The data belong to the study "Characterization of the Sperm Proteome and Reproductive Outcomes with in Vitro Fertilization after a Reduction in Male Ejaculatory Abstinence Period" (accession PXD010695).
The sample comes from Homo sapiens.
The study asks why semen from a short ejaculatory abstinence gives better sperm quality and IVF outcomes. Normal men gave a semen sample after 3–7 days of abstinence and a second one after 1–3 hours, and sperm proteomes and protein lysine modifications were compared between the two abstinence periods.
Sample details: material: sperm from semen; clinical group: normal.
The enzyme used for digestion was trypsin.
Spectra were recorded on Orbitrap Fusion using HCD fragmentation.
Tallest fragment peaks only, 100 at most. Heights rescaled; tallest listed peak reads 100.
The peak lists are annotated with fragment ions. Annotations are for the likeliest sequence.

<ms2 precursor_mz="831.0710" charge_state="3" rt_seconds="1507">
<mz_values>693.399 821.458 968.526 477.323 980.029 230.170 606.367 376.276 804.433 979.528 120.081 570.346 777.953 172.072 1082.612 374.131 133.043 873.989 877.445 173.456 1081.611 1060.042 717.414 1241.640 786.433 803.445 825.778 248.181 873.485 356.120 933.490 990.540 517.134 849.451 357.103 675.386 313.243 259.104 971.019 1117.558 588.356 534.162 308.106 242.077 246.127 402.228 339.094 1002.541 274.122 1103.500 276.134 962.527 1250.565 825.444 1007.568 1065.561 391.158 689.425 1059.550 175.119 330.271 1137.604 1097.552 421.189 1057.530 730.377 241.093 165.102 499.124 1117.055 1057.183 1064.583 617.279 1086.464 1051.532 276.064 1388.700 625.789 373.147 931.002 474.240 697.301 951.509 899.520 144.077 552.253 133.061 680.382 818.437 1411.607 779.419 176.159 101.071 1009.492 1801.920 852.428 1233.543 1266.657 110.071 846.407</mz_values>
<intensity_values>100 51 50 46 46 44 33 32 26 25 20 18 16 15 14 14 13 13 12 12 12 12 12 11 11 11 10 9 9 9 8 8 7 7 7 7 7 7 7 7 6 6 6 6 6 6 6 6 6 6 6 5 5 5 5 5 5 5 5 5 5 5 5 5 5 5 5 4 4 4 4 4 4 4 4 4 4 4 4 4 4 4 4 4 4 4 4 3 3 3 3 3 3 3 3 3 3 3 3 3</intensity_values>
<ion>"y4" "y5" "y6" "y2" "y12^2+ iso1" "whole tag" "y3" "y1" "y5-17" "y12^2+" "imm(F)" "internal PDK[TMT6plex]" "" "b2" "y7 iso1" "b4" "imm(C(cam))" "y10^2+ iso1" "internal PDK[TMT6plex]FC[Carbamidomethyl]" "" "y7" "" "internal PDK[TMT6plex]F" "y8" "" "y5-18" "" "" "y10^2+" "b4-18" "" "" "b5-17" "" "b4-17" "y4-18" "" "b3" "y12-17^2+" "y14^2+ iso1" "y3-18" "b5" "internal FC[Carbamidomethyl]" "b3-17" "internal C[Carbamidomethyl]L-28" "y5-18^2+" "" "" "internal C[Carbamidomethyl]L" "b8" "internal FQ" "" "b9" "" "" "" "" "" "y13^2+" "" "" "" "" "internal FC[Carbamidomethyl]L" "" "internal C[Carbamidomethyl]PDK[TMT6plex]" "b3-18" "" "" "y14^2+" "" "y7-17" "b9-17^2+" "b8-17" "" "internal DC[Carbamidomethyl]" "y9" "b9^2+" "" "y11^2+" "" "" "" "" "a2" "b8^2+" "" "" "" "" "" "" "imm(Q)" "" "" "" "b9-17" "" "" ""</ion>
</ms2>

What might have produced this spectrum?
NGSDC[Carbamidomethyl]PDK[TMT6plex]FC[Carbamidomethyl]LFQSETK[TMT6plex] [99%]

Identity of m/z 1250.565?
That peak, m/z 1250.565, is b9: the first 9 residues (NGSDCPDKF), charge 1+.

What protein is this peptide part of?
Lactotransferrin (LTF, P02788), residues 642 to 658.

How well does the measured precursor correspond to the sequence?
The computed m/z is 831.0714; the error is therefore -0.5 ppm.

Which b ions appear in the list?
b2, b3, b4, b5, b8 and b9.